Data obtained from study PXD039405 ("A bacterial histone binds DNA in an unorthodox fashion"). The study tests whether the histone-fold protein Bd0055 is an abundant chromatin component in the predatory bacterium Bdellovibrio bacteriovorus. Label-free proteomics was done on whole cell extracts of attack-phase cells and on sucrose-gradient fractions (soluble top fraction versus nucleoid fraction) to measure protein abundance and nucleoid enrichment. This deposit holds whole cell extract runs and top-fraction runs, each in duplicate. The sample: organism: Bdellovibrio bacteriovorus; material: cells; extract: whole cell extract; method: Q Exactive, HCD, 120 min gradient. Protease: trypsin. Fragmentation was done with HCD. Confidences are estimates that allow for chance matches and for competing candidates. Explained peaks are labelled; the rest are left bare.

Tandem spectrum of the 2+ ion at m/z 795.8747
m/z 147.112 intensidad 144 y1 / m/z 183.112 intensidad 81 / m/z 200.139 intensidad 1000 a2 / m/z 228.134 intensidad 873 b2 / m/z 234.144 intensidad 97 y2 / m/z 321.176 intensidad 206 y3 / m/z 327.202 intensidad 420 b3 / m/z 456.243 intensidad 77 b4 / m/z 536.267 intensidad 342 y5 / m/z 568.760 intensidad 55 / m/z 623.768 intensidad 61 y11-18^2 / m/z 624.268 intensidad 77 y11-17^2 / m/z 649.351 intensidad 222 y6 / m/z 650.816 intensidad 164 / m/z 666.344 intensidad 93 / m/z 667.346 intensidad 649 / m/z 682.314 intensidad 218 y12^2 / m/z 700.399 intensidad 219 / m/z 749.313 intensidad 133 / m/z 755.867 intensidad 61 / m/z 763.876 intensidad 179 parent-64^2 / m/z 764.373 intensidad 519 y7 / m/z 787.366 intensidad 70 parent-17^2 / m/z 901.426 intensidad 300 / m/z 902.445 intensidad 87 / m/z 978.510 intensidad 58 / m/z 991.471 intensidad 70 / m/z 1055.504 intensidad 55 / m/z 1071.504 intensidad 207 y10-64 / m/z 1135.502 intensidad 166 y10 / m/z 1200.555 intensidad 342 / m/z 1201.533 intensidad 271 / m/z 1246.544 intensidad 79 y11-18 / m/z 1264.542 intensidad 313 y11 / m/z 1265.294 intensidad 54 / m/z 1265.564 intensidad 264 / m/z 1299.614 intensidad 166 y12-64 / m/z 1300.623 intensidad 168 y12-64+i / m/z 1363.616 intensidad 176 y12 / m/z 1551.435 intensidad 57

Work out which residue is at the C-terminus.
K = lysine.

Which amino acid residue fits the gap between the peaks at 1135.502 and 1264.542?
The match is glutamate (E): gap 129.040, residue mass 129.043.

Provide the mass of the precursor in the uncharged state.
That works out to 1589.735 Da: (m/z − 1.00728) × 2.

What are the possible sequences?
* NLVESM[Oxidation]HDISQSSK | 0.99